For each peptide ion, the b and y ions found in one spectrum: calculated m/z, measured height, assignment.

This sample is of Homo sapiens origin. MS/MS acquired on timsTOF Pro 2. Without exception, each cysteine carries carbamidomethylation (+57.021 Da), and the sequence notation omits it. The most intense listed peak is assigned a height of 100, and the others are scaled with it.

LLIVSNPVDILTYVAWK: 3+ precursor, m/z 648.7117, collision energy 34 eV
227.175 40 b(2)
333.192 43 y(2)
340.259 22 b(3)
384.208 20 y(6)++
404.229 38 y(3)
439.328 35 b(4)
440.750 10 y(7)++
497.292 11 y(8)++
503.298 30 y(4)
526.360 17 b(5)
640.403 62 b(6)
652.866 34 y(11)++
666.361 53 y(5)
709.888 13 y(12)++
737.456 15 b(7)
753.404 6 y(13)++
767.409 54 y(6)
802.938 11 y(14)++
836.524 7 b(8)
880.493 59 y(7)
951.551 40 b(9)
993.577 34 y(8)
1064.635 7 b(10)
1108.604 100 y(9)
1207.672 7 y(10)
1304.725 9 y(11)
1418.768 12 y(12)
1505.800 6 y(13)

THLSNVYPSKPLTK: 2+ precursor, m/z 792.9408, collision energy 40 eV
439.230 46 b(4)
458.297 63 y(4)
586.392 100 y(5)
673.424 14 y(6)
770.477 30 y(7)
815.405 46 b(7)
933.540 38 y(8)
1127.584 25 b(10)
1146.652 12 y(10)
1233.684 13 y(11)
1346.768 40 y(12)

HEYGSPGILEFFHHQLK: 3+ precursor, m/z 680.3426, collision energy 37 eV
260.197 48 y(2)
267.109 64 b(2)
287.616 50 b(5)++
331.690 58 y(5)++
364.654 71 b(7)++
388.255 41 y(3)
405.224 64 y(6)++
421.196 75 b(8)++
477.738 51 b(9)++
478.759 39 y(7)++
487.194 44 b(4)
525.314 75 y(4)
542.259 31 b(10)++
543.280 33 y(8)++
574.226 77 b(5)
599.822 66 y(9)++
615.793 59 b(11)++
662.373 100 y(5)
671.278 36 b(6)
728.300 55 b(7)
733.401 35 y(12)++
757.857 37 b(13)++
776.917 63 y(13)++
805.428 36 y(14)++
809.442 68 y(6)
826.386 57 b(14)++
841.384 52 b(8)
886.960 82 y(15)++
890.416 35 b(15)++
946.958 41 b(16)++
951.481 50 y(16)++
954.468 29 b(9)
956.510 43 y(7)
1083.510 20 b(10)
1085.553 34 y(8)
1198.637 67 y(9)
1230.579 34 b(11)
1368.742 32 y(11)
1377.647 13 b(12)

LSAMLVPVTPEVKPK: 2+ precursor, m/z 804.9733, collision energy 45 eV
244.166 25 y(2)
272.160 10 b(3)
372.261 7 y(3)
403.201 39 b(4)
471.329 13 y(4)
516.285 17 b(5)
600.372 13 y(5)
615.353 12 b(6)
697.424 26 y(6)
712.406 10 b(7)
798.472 31 y(7)
811.475 14 b(8)
897.540 8 y(8)
912.522 8 b(9)
994.593 100 y(9)
1009.575 2 b(10)
1093.662 36 y(10)
1206.746 9 y(11)
1408.823 12 y(13)

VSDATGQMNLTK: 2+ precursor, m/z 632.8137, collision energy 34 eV
302.135 64 b(3)
474.219 36 b(5)
475.287 100 y(4)
659.299 53 b(7)
734.387 67 y(6)
790.340 90 b(8)
791.408 70 y(7)
892.456 96 y(8)
963.493 94 y(9)
1078.520 63 y(10)
1118.515 11 b(11)
1165.552 14 y(11)

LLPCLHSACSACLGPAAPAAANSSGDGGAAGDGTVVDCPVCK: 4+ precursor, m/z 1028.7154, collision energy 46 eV
307.143 59 y(2)
488.733 87 y(8)++
503.265 47 y(4)
539.257 54 y(9)++
567.768 43 y(10)++
663.295 71 y(5)
685.804 34 b(12)++
689.310 53 y(13)++
724.829 84 y(14)++
734.402 28 b(6)
742.346 80 b(13)++
770.857 55 b(14)++
778.322 48 y(6)
781.851 45 y(16)++
821.434 45 b(7)
839.364 47 y(17)++
854.902 26 b(16)++
867.875 52 y(18)++
877.391 100 y(7)
890.421 67 b(17)++
892.471 6 b(8)
974.466 49 b(19)++
976.459 47 y(8)
1009.984 23 b(20)++
1052.502 23 b(9)
1077.507 41 y(9)
1082.965 42 y(23)++
1134.528 29 y(10)
1146.040 66 b(23)++
1167.010 59 y(25)++
1202.529 50 y(26)++
1210.571 28 b(11)
1249.555 30 y(11)
1286.574 40 y(28)++
1306.577 52 y(12)
1315.084 38 y(29)++
1332.602 54 b(28)++
1370.601 26 b(12)
1371.626 16 y(30)++
1377.614 5 y(13)
1432.150 41 b(31)++
1448.651 63 y(14)
1483.685 12 b(13)
1540.707 30 b(14)

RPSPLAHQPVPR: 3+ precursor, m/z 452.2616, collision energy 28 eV
272.172 77 y(2)
380.217 93 b(7)++
468.293 100 y(4)
551.330 43 b(5)
596.352 50 y(5)
622.367 61 b(6)
733.410 65 y(6)
759.426 45 b(7)
1101.616 13 y(10)

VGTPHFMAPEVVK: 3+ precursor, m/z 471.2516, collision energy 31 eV
246.181 20 y(2)
286.176 32 y(5)++
345.250 40 y(3)
355.198 59 b(4)
469.731 46 b(9)++
474.292 23 y(4)
492.257 29 b(5)
529.279 47 y(9)++
534.253 41 b(10)++
571.345 17 y(5)
577.805 100 y(10)++
628.329 44 y(11)++
642.382 58 y(6)
773.423 43 y(7)
841.403 31 b(8)
920.491 61 y(8)
1057.550 20 y(9)
1067.498 31 b(10)
1154.603 22 y(10)

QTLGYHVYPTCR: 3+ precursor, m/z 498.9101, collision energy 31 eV
267.129 55 y(4)++
335.150 35 y(2)
400.208 28 b(7)++
436.197 58 y(3)
533.250 95 y(4)
548.256 25 y(8)++
563.282 29 b(5)
576.766 77 y(9)++
633.308 32 y(10)++
683.832 26 y(11)++
696.313 100 y(5)
700.341 30 b(6)
795.382 24 y(6)
799.410 10 b(7)
932.441 60 y(7)
1152.526 39 y(9)

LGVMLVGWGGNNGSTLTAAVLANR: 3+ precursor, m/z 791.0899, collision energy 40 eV
289.162 52 y(2)
360.199 38 y(3)
401.222 5 b(4)
473.283 27 y(4)
514.306 44 b(5)
515.306 38 y(10)++
572.352 52 y(5)
587.333 41 y(12)++
613.374 56 b(6)
643.389 100 y(6)
670.396 29 b(7)
714.426 47 y(7)
758.397 36 y(16)++
815.473 69 y(8)
851.437 43 y(17)++
856.475 43 b(8)
913.496 12 b(9)
928.557 66 y(9)
929.482 35 y(19)++
970.518 28 b(10)
1029.605 5 y(10)
1051.544 36 y(21)++
1084.561 29 b(11)
1116.637 40 y(11)
1129.589 17 y(23)++
1173.659 24 y(12)
1198.604 8 b(12)
1287.702 27 y(13)
1342.657 15 b(14)

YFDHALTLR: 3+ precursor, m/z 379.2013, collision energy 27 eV
288.203 22 y(2)
355.719 28 y(6)++
374.177 7 b(6)++
389.251 23 y(3)
413.233 38 y(7)++
426.166 16 b(3)
486.767 27 y(8)++
502.335 93 y(4)
573.372 100 y(5)
710.431 36 y(6)
825.458 38 y(7)

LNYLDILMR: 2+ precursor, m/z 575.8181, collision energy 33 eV
228.134 20 b(2)
306.159 9 y(2)
391.198 23 b(3)
419.243 7 y(3)
504.282 5 b(4)
532.328 33 y(4)
619.309 7 b(5)
647.354 100 y(5)
732.393 6 b(6)
760.439 49 y(6)
923.502 78 y(7)
1037.545 25 y(8)